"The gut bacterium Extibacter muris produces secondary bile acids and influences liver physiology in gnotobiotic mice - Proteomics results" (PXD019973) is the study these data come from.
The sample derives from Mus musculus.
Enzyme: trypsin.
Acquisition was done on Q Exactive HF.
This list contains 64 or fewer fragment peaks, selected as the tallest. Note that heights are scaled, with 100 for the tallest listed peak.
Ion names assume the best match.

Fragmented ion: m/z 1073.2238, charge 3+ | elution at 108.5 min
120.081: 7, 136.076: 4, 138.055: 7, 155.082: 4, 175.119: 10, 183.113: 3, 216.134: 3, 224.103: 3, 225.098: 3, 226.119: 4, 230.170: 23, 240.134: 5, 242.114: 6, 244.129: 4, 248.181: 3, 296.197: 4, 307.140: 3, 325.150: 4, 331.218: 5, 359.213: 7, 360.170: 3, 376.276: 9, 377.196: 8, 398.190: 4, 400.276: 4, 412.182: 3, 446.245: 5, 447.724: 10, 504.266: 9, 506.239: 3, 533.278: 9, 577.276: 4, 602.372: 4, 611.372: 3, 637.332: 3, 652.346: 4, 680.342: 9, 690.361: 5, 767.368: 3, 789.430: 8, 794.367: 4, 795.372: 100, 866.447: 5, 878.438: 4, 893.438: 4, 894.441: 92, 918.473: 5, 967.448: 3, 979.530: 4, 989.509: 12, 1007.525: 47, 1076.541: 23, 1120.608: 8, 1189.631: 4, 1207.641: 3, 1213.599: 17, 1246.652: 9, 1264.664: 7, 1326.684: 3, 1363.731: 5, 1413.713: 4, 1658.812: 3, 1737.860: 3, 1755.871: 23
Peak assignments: y1 175.119; y3 377.196; y4 506.239; y5 577.276; y6 690.361; y7 789.430; y8 918.473; y9 989.509; y10 1076.541; y11 1213.599; y12 1326.684; y13 1413.713; y16 1658.812; y17 1755.871; y17++ 878.438; b1 359.213; b2 446.245; b3 533.278; b4 680.342; b5 795.372; b6 894.441; b7 1007.525; b8 1120.608; b9 1207.641; b10 1264.664; b11 1363.731; y3-NH3 360.170; y17-H2O 1737.860; b9-H2O 1189.631; b10-H2O 1246.652; a1 331.218; a4 652.346; a6 866.447; a7 979.530; internal-PG 155.082; internal-PGS-H2O 224.103; internal-HS 225.098; internal-SGV-H2O 226.119; internal-PGS 242.114; internal-SGV 244.129; internal-VVP 296.197; F immonium 120.081; intact tag 230.170
Sequence: [TMT6plex]-ESSFDVILSGVVPGSTSLHSAEVLAEMAR (very high)
Mods: a TMT 6/10/11-plex tag on the N-terminus
Calculated mass: 3216.6539 Da
Share of listed intensity explained: 85%
Bonds covered: 25 of 28
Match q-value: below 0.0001
From protein: Anamorsin (Ciapin1, Q8WTY4)
Residues: 57-85
Protein's organism: Mus musculus
Precursor neutral mass: 3216.650 Da
Stretches of unproven order: G14-T16, M27-A28